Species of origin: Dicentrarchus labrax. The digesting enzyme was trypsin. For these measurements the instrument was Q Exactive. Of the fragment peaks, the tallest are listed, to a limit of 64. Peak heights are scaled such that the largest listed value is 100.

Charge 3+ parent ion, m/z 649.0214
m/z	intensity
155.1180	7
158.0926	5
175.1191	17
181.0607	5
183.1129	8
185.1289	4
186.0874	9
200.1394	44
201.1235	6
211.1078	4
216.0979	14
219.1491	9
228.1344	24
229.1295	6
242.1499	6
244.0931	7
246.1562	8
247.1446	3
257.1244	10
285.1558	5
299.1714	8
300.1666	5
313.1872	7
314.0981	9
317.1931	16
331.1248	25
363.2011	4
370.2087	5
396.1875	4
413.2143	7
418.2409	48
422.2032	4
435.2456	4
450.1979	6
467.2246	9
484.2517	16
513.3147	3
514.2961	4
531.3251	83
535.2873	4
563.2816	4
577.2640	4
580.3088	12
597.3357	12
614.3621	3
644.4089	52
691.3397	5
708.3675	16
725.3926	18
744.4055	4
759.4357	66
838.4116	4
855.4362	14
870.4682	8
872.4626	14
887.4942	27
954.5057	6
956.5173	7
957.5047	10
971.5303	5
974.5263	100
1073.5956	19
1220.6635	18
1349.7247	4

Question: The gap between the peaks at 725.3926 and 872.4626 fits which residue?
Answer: The step is 147.0700; phenylalanine (F) has residue mass 147.0684 and matches it.

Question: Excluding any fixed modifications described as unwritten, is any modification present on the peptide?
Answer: None to report.

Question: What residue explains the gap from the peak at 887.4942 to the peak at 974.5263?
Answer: Observed 87.0321, residue mass 87.0320, matched to serine (S).

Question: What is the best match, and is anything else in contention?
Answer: NLGQALQFVSQDILTAAR (99%)

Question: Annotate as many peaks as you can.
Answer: y9 at 974.5263, y5 at 531.3251, y7 at 759.4357, y6 at 644.4089, y4 at 418.2409, a2 at 200.1394, y8 at 887.4942, int(SQD) at 331.1248, b2 at 228.1344, y10 at 1073.5956, b7 at 725.3926, y11 at 1220.6635, y1 at 175.1191, b5 at 484.2517, y3 at 317.1931, b7-NH3 at 708.3675, b8 at 872.4626, b8-NH3 at 855.4362, int(SQ) at 216.0979, b6-NH3 at 580.3088, b6 at 597.3357, int(GQA) at 257.1244, y9-NH3 at 957.5047, int(GQ) at 186.0874, int(FV-CO) at 219.1491, b5-NH3 at 467.2246, int(LGQ) at 299.1714, y8-NH3 at 870.4682, y2 at 246.1562, y9-H2O at 956.5173, b4 at 413.2143, int(QD) at 244.0931, int(QAL) at 313.1872, int(LQ) at 242.1499, y2-NH3 at 229.1295, b9-NH3 at 954.5057, int(LGQA) at 370.2087, b3 at 285.1558, b9 at 971.5303, y1-NH3 at 158.0926, y3-NH3 at 300.1666, y8-H2O^2 at 435.2456, int(AL) at 185.1289, b2-NH3 at 211.1078, b4-NH3 at 396.1875, y5-NH3 at 514.2961, y5-H2O at 513.3147, int(FV) at 247.1446

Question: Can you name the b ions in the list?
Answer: b2, b3, b4, b5, b6, b7, b8 and b9.